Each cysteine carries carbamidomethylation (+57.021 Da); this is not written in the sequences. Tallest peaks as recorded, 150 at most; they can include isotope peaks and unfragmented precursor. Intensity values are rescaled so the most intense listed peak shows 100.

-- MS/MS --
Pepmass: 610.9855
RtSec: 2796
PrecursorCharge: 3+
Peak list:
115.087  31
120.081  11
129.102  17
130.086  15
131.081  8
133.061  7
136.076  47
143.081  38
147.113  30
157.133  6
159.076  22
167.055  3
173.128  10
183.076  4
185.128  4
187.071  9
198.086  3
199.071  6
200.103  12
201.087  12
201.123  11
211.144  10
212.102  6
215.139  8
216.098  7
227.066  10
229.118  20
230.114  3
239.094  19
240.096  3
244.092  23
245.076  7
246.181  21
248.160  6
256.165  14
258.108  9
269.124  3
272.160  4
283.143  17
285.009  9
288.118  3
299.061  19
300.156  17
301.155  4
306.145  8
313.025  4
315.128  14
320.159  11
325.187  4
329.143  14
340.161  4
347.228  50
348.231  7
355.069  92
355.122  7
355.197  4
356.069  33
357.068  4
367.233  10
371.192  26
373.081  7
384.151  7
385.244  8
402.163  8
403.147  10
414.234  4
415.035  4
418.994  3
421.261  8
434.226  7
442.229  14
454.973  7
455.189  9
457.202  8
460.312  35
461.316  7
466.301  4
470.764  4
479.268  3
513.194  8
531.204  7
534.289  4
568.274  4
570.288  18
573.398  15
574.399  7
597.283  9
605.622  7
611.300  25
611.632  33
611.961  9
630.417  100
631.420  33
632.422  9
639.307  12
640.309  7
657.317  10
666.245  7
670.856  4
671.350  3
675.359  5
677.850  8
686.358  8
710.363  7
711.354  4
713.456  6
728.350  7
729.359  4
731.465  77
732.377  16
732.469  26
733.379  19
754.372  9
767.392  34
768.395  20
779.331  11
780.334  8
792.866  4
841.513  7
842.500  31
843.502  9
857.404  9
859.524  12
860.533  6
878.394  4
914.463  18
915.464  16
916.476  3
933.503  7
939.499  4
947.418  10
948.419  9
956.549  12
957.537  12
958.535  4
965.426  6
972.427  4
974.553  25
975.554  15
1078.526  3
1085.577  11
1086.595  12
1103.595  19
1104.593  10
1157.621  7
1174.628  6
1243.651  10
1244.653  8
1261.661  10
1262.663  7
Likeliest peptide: AALDAQSAEDQTGLLTVK
Probability correct: 99%
Modified residues: none; Calculated monoisotopic mass: 1829.9371 Da; Precursor error: -1.3 ppm; Share of listed intensity explained: 57%; Protein match: Zinc finger protein with KRAB and SCAN domains 4 (ZKSCAN4, Q969J2); Residues: 9-26; Precursor neutral mass: 1829.935 Da; Order taken from the database: none
Peak identities: a2 = 115.09, y1-H2O = 129.10, y1-NH3 = 130.09, internal SA-CO = 131.08, b2 = 143.08, y1 = 147.11, internal AL-CO = 157.13, internal SA = 159.08, internal TV-CO = 173.13, internal AE-H2O = 183.08, internal AL = 185.13, internal DA = 187.07, internal QS-H2O = 198.09, internal AQ = 200.10, internal AE = 201.09, internal TV = 201.12, internal QT-H2O = 212.10, internal LT = 215.14, internal QS = 216.10, internal ED-H2O = 227.07, internal LD = 229.12, internal QT = 230.11, internal DQ = 244.09, internal ED = 245.08, y2 = 246.18, b3 = 256.17, internal TGL = 272.16, internal SAE = 288.12, internal ALD = 300.16, internal DAQ = 315.13, y3 = 347.23, y3 M+1 = 348.23, b4 = 371.19, internal TGLL = 385.24, internal DAQS = 402.16, internal SAED = 403.15, a5 = 414.23, y8-H2O²⁺ = 421.26, b5 = 442.23, y4 = 460.31, y4 M+1 = 461.32, y9-NH3²⁺ = 479.27, b6 = 570.29, y5 = 573.40, y5 M+1 = 574.40, y6 = 630.42, y6 M+1 = 631.42, y6 M+2 = 632.42, b7-H2O = 639.31, b7-H2O M+1 = 640.31, b7 = 657.32, y13-H2O²⁺ = 686.36, y7-H2O = 713.46, b8 = 728.35, b8 M+1 = 729.36, y7 = 731.47, y7 M+1 = 732.47, y8-H2O = 841.51, y8-NH3 = 842.50, y8-NH3 M+1 = 843.50, b9 = 857.40, y8 = 859.52, y8 M+1 = 860.53, b10 = 972.43, y9 = 974.55, y9 M+1 = 975.55, y10-H2O = 1085.58, y10 = 1103.60, y10 M+1 = 1104.59, y11 = 1174.63, y12-H2O = 1243.65, y12-H2O M+1 = 1244.65, y12 = 1261.66, y12 M+1 = 1262.66

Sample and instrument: The sample was obtained from Homo sapiens. Fragmentation technique: HCD.